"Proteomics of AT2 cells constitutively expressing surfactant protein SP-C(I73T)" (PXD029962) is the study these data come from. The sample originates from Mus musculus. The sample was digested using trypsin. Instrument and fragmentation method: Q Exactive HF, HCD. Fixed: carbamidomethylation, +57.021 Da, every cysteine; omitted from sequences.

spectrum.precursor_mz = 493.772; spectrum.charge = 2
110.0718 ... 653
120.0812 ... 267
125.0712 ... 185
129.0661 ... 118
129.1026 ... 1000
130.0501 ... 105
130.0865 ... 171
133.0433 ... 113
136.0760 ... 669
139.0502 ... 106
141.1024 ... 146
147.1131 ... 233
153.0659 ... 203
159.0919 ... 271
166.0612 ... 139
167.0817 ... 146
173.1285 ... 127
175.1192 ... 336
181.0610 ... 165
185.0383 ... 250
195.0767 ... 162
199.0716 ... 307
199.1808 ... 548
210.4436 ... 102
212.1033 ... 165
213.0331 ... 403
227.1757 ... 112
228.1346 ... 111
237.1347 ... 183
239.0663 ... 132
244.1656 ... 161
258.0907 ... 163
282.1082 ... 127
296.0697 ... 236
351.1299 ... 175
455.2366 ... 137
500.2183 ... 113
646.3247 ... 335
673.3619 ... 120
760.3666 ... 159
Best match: LLNPCLEK
Match probability: 0.90
Intensity explained: 29%
Bond coverage: 3 of 7
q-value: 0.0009
Observed mass: 985.529 Da
Peak assignments:
110.0718 ... 653 [n/a]
120.0812 ... 267 [n/a]
125.0712 ... 185 [n/a]
129.0661 ... 118 [n/a]
129.1026 ... 1000 [y1-H2O]
130.0501 ... 105 [n/a]
130.0865 ... 171 [y1-NH3]
133.0433 ... 113 [immonium C(cam)]
136.0760 ... 669 [n/a]
139.0502 ... 106 [n/a]
141.1024 ... 146 [n/a]
147.1131 ... 233 [y1]
153.0659 ... 203 [n/a]
159.0919 ... 271 [n/a]
166.0612 ... 139 [n/a]
167.0817 ... 146 [n/a]
173.1285 ... 127 [n/a]
175.1192 ... 336 [n/a]
181.0610 ... 165 [n/a]
185.0383 ... 250 [n/a]
195.0767 ... 162 [n/a]
199.0716 ... 307 [n/a]
199.1808 ... 548 [a2]
210.4436 ... 102 [n/a]
212.1033 ... 165 [n/a]
213.0331 ... 403 [n/a]
227.1757 ... 112 [b2]
228.1346 ... 111 [n/a]
237.1347 ... 183 [n/a]
239.0663 ... 132 [n/a]
244.1656 ... 161 [n/a]
258.0907 ... 163 [n/a]
282.1082 ... 127 [n/a]
296.0697 ... 236 [n/a]
351.1299 ... 175 [n/a]
455.2366 ... 137 [n/a]
500.2183 ... 113 [n/a]
646.3247 ... 335 [y5]
673.3619 ... 120 [n/a]
760.3666 ... 159 [y6]